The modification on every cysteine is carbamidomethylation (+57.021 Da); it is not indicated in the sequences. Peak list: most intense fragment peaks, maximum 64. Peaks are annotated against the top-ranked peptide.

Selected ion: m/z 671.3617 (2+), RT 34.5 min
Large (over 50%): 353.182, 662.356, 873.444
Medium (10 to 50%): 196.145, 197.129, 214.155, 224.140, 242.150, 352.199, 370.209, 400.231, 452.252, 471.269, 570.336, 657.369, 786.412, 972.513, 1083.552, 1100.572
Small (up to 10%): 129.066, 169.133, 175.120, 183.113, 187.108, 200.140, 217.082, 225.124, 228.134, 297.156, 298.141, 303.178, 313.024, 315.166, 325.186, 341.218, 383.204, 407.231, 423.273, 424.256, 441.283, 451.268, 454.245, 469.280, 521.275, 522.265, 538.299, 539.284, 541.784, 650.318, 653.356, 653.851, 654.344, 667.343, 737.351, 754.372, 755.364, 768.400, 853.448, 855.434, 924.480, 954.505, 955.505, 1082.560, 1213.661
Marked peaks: 129.066: int(GA); 175.120: y1; 187.108: int(VS); 200.140: int(QV-CO); 214.155: a2; 217.082: int(SE); 224.140: b2-H2O; 225.124: b2-NH3; 228.134: int(QV); 242.150: b2; 297.156: int(APGA); 303.178: y3; 315.166: int(QVS); 325.186: int(VAPG); 341.218: int(LQV); 352.199: b3-H2O; 353.182: b3-NH3; 370.209: b3; 383.204: y4-NH3; 400.231: y4; 441.283: a4; 451.268: b4-H2O; 452.252: b4-NH3; 454.245: y5-NH3; 469.280: b4; 471.269: y5; 538.299: b5-H2O; 539.284: b5-NH3; 541.784: y11-H2O++; 570.336: y6; 657.369: y7; 662.356: precursor-H2O++; 667.343: b6-H2O; 754.372: b7-H2O; 755.364: b7-NH3; 768.400: y8-H2O; 786.412: y8; 853.448: b8-H2O; 855.434: y9-H2O; 873.444: y9; 924.480: b9-H2O; 954.505: y10-H2O; 972.513: y10; 1082.560: y11-H2O; 1083.552: y11-NH3; 1100.572: y11; 1213.661: y12
Ranking:
- QLQVSESVAPGAR - 99%
Modifications: none
Elemental formula: C56H96N18O20
Matched intensity: 91%
Cleavages seen: 11 of 12
Source protein: Protocadherin alpha-C2 (PCDHAC2, Q9Y5I4)
Taxon: Homo sapiens

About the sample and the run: The sample was sourced from Homo sapiens. MS2 fragmentation method: HCD.